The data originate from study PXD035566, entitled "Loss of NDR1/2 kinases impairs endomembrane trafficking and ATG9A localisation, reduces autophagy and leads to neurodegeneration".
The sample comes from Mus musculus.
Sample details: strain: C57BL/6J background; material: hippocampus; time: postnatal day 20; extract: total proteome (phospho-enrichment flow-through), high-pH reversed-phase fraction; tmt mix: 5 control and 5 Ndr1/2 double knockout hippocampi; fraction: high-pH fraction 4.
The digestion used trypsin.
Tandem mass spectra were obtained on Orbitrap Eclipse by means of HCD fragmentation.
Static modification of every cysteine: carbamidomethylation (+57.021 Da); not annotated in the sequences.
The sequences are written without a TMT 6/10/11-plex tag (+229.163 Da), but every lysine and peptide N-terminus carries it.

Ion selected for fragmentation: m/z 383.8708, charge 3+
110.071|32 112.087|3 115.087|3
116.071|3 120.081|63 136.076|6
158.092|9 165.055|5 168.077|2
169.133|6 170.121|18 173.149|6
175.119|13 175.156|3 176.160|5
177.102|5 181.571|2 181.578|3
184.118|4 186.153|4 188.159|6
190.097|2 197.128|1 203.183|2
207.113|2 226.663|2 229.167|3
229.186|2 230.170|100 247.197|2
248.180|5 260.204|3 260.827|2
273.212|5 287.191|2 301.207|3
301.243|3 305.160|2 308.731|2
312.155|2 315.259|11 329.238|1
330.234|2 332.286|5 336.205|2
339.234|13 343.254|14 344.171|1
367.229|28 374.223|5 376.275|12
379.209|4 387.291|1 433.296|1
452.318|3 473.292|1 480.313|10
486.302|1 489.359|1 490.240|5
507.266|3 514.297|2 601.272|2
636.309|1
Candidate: HFEQGFR - 95%
Modifications: only the fixed ones
Calculated monoisotopic mass: 1148.5930 Da
Precursor error: -2.1 ppm
Bond coverage: 5 of 6
Species: Mus musculus
Measured neutral mass: 1148.591 Da
Order taken from the database: G5-F6
Assignments: 110.071 immonium H, 112.087 immonium R-NH3, 120.081 immonium F, 158.092 y1-NH3, 175.119 y1, 184.118 b1++, 230.170 tag ion, 305.160 y2-NH3, 339.234 a1, 367.229 b1, 379.209 y3, 486.302 a2, 490.240 y4-NH3, 507.266 y4, 514.297 b2, 636.309 y5